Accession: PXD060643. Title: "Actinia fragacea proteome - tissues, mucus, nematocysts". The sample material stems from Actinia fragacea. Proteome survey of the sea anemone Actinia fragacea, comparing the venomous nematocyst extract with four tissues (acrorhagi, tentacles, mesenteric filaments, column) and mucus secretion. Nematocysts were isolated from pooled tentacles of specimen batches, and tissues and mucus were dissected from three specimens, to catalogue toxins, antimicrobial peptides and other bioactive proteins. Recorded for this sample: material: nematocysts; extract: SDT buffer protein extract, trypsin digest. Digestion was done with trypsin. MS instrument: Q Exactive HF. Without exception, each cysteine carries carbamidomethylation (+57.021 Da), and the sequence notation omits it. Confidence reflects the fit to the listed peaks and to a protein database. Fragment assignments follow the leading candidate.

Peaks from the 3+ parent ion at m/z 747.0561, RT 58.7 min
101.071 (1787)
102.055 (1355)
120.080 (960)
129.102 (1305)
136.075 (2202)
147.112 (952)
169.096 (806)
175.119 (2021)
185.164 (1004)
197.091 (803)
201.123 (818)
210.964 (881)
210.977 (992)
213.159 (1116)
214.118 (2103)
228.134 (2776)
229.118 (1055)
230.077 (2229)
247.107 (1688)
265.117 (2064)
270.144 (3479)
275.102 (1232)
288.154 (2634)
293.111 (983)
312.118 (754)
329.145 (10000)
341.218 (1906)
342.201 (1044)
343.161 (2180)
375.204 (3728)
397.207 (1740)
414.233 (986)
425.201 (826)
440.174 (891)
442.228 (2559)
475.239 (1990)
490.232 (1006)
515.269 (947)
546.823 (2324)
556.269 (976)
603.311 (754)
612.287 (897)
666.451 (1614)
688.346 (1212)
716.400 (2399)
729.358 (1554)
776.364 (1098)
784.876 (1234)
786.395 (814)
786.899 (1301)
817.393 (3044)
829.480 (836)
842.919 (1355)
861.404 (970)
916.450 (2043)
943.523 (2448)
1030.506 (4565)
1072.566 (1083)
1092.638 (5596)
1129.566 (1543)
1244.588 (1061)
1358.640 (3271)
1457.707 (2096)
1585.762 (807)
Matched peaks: none made
Likeliest peptide: not identified